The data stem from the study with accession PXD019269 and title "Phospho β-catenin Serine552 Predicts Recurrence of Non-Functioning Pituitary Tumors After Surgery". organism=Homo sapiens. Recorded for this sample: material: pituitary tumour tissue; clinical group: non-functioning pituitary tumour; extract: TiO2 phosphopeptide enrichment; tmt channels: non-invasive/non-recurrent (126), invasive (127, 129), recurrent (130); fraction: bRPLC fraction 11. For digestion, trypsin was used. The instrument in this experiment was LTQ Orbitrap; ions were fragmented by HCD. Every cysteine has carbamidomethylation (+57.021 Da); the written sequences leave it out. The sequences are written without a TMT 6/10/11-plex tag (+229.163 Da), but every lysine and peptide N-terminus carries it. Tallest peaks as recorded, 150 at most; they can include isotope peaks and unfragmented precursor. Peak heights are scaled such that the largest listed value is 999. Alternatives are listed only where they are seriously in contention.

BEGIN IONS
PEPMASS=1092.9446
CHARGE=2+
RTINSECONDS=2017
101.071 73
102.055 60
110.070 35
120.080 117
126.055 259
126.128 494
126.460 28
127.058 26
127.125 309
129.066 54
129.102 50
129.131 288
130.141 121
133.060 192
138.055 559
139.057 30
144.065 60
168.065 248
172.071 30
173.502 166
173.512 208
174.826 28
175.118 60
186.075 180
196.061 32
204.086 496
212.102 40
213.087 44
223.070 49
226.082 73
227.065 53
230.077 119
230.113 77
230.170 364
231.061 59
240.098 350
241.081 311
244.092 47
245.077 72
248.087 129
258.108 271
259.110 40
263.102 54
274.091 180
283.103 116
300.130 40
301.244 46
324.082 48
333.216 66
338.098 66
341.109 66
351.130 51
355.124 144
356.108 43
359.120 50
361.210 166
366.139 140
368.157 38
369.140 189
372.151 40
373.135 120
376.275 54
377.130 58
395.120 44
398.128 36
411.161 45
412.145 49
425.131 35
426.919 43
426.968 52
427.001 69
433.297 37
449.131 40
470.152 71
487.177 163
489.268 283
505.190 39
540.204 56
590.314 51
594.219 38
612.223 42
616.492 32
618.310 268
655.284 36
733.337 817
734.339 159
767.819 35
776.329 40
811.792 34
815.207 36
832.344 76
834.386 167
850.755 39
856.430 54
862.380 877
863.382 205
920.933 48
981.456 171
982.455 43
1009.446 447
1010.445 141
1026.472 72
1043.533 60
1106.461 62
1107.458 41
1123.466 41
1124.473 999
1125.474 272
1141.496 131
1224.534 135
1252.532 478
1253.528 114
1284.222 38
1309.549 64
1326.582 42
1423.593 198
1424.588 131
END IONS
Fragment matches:
b7 1124.473
b5 862.380
b4 733.337
reporter 126.128
b8 1252.532
b6 1009.446
tag ion 230.170
internal QE-18 240.098
reporter 127.125
reporter 129.131
b2 489.268
b7 13C 1125.474
internal QE 258.108
b3 618.310
b5 13C 863.382
b10 1423.593
y1 133.060
a6 981.456
a5 834.386
b1 361.210
y4-18 487.177
b4 13C 734.339
internal QED-18 355.124
b6 13C 1010.445
a8 1224.534
b10 13C 1424.588
y2 248.087
reporter 130.141
internal QED 373.135
y2-18 230.077
imm. F 120.080
b8 13C 1253.528
internal QE-28 230.113
imm. Q 101.071
internal ED 245.077
a1 333.216
b9 1309.549
b7-18 1106.461
imm. E 102.055
y2-17 231.061
y3 377.130
internal FD 263.102
internal ED-18 227.065
a3 590.314
y3-18 359.120
internal DQ 244.092
a6 13C 982.455
b7-18 13C 1107.458
internal QE 13C 259.110
internal QGN 300.130
internal NQE 372.151
y4 505.190
internal GN 172.071
Best candidate: MQEDEFDQGNQEQEDN
How sure: confident, 99%
Could also be: none
Modifications: only the fixed ones; Calculated mass: 2183.8752 Da; Protein match: SPARC-like protein 1 (SPARCL1, Q14515); Residues: 256-271; Species: Homo sapiens; Measured neutral mass: 2183.875 Da; Order taken from the database: Q11-E12